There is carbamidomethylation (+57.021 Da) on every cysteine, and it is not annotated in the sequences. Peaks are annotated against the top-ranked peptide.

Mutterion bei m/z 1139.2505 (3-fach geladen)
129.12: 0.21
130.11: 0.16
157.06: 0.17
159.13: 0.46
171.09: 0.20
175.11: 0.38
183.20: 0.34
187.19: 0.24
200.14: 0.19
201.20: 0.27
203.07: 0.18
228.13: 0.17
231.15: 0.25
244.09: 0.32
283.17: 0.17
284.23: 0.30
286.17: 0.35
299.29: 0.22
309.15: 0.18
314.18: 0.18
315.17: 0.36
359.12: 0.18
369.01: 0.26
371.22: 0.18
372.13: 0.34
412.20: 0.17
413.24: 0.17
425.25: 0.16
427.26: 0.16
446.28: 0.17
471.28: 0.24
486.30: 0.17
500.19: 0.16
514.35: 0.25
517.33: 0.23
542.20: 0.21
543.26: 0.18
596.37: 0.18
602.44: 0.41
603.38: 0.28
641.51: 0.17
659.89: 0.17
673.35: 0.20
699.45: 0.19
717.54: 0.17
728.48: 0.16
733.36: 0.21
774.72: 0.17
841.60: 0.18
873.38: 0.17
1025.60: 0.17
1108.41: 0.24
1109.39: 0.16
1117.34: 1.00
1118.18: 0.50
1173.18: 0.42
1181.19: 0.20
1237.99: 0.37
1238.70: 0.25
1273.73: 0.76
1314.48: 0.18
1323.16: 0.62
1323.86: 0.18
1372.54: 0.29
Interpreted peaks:
175.11: y1 +R
602.44: y6
717.54: y7 +D
873.38: y8 +R
1117.34: y20^2+
1181.19: y21^2+ +Q
1237.99: y22^2+ +L
1323.16: y24^2+ +VA
1372.54: y25^2+ +V
231.15: b2 +MV
359.12: b4 +AG
673.35: b6 +WQ
157.06: y1-H2O
471.28: y5-H2O
699.45: y7-H2O
284.23: b3-H2O
203.07: a2
517.33: a5
159.13: immonium W
Sequences that fit:
* MVAGWQVVALQPYGGAWLNSWLDRDLGISGR | 0.90
Modified residues: none; Molecular formula: C156H235N43O42S; Bond coverage: 11 of 30; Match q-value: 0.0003

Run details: Species: Mycolicibacterium smegmatis. The sample: material: whole cells; medium: Middlebrook 7H9; time: mid-exponential phase (OD600 0.8); genotype: wild type. Protein digestion was performed with trypsin. Instrument used: Orbitrap Fusion. Fragments were measured at unit resolution, so match them within 0.5 m/z.